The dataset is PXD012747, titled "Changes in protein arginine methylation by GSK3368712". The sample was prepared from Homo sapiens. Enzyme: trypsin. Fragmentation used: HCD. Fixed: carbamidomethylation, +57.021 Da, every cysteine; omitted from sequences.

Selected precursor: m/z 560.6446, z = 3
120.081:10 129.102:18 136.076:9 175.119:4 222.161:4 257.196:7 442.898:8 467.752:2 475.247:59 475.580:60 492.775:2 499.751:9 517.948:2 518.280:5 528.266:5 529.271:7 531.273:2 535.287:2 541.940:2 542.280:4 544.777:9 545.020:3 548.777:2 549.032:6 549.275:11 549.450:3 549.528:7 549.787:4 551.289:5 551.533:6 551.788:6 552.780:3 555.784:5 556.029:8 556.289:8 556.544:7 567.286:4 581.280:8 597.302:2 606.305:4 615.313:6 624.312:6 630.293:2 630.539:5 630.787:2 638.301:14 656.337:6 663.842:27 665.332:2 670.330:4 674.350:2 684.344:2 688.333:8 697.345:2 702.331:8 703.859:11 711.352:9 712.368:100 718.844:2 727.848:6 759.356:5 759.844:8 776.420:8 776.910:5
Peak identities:
b2++: 129.102
y1: 175.119
b2: 257.196
y12+++: 442.898
y13+++: 475.247
y13+++ isotope: 475.580
y9++: 492.775
y14+++: 517.948
y10++: 549.787
y11-H2O++: 606.305
y11++: 615.313
y12++: 663.842
y13-NH3++: 703.859
y13++: 712.368
y14++: 776.420
ID: KKPPMNSMR(+14.02)GGLPPR - almost certain, 98%
Modified residues: methylation on R9
Elemental formula: C72H126N24O18S2
Calculated mass: 1678.9123 Da
Precursor error: -0.2 ppm
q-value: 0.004
Organism: Homo sapiens
Observed mass: 1678.912 Da
Order not fixed by the main ion series: S7-P14